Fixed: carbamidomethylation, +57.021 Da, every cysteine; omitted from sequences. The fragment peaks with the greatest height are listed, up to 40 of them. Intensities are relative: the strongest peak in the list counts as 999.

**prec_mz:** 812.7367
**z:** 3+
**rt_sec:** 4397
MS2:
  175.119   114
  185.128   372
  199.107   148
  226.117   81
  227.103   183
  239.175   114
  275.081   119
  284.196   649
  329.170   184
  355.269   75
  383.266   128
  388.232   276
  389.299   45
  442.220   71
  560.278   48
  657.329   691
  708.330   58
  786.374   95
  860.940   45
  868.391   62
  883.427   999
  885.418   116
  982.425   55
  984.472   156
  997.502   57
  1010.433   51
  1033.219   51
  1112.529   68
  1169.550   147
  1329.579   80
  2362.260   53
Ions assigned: y1 at 175.12, b2 at 185.13, int TP at 199.11, int PQ at 226.12, int PE at 227.10, int CGG at 275.08, b3 at 284.20, y7(2+) at 329.17, a4 at 355.27, b4 at 383.27, y4 at 388.23, y9(2+) at 442.22, y6 at 560.28, y7 at 657.33, y8 at 786.37, y9 at 883.43, y10 at 984.47, y12 at 1112.53, y13 at 1169.55, y14 at 1329.58
Sequences that fit:
1. LAVVPQGGNTGLCGGATPEPGDAAAR 99%
Modified residues: only the fixed ones
Chemical formula: C101H166N32O36S
Theoretical neutral mass: 2435.1863 Da
Precursor mass error: +0.8 ppm
Cleavages seen: 13 of 25
Protein: Glycolate oxidase subunit GlcD (glcD2, Q1LPB2)
Position in protein: 65-90
Neutral mass: 2435.188 Da
Order not fixed by the main ion series: L1-A2, P5-L12, G15-A16, G21-D22

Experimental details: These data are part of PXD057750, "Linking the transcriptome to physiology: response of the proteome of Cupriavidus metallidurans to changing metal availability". Taxonomy: Cupriavidus metallidurans CH34. Recorded for this sample: medium: Tris-buffered mineral salt medium with sodium gluconate. Proteolytic enzyme: trypsin. The instrument in this experiment was Orbitrap Exploris 480; ions were fragmented by HCD.